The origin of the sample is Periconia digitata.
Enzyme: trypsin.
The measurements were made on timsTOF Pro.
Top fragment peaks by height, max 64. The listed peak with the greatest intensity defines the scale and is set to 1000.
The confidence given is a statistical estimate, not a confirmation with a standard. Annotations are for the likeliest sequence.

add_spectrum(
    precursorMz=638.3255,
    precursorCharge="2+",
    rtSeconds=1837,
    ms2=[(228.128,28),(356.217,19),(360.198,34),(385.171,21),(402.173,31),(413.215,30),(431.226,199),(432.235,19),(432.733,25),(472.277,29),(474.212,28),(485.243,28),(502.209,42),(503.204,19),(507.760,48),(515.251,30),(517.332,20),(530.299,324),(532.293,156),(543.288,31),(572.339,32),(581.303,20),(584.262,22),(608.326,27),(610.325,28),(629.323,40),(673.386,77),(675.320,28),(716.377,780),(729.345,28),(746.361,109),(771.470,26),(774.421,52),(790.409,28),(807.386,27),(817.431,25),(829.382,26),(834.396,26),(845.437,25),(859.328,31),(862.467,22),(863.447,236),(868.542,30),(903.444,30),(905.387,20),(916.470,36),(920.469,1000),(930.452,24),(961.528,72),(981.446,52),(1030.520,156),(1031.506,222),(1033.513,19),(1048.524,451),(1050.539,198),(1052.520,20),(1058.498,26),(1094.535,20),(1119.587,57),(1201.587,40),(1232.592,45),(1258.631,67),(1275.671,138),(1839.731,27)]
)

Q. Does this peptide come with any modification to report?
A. No, nothing to report.

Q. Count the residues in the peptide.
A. The peptide is 12 residues long.

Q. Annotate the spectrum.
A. 360.198 y3 | 530.299 y5 | 716.377 y6 | 863.447 y7 | 432.235 y7²⁺ | 920.469 y8 | 1048.524 y9 | 581.303 y10²⁺ | 413.215 b5 | 746.361 b7 | 845.437 b8 | 916.470 b9 | 1030.520 b10 | 903.444 y8-NH3 | 1031.506 y9-NH3 | 729.345 b7-NH3 | 817.431 a8 | 629.323 prec-H2O²⁺

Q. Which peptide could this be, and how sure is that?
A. GGIQGFWVANAR - 0.99